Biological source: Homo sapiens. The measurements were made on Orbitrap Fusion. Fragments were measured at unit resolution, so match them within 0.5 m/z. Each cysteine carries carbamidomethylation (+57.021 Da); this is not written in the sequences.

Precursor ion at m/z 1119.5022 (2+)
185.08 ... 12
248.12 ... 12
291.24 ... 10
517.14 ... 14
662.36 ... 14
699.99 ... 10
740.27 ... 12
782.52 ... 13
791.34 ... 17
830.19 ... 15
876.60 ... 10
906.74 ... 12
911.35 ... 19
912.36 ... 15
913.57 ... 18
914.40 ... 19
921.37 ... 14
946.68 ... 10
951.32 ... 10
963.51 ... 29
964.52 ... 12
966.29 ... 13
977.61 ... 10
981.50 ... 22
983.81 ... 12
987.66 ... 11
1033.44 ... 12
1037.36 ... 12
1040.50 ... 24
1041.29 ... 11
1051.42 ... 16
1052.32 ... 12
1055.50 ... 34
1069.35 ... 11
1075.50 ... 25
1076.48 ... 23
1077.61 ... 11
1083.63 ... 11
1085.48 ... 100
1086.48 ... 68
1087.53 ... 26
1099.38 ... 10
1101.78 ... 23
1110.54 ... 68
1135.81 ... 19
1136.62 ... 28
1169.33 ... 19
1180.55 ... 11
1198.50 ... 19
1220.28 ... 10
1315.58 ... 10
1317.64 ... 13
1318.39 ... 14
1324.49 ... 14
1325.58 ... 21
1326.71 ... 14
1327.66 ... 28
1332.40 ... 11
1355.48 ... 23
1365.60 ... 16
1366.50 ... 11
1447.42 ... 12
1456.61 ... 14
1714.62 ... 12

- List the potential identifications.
  K[+8.0142]EEEEEEEEYDEGSNLK[+8.0142]K[+8.0142]
Estimated confidence: near certain
Also possible: -

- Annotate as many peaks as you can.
  248.12 is b2-H2O, 291.24 is y2, 662.36 is y6, 782.52 is b6, 791.34 is y7, 911.35 is b7, 1040.50 is b8, 1051.42 is y17²⁺ or y9-H2O, 1069.35 is y9, 1110.54 is prec-H2O²⁺, 1169.33 is b9, 1180.55 is y10-H2O, 1198.50 is y10, 1315.58 is b10-NH3, 1327.66 is y11, 1332.40 is b10, 1447.42 is b11, 1456.61 is y12, 1714.62 is y14

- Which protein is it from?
  Malectin (MLEC, Q14165), residues 230 to 247.

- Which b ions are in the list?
  b6, b7, b8, b9, b10 and b11.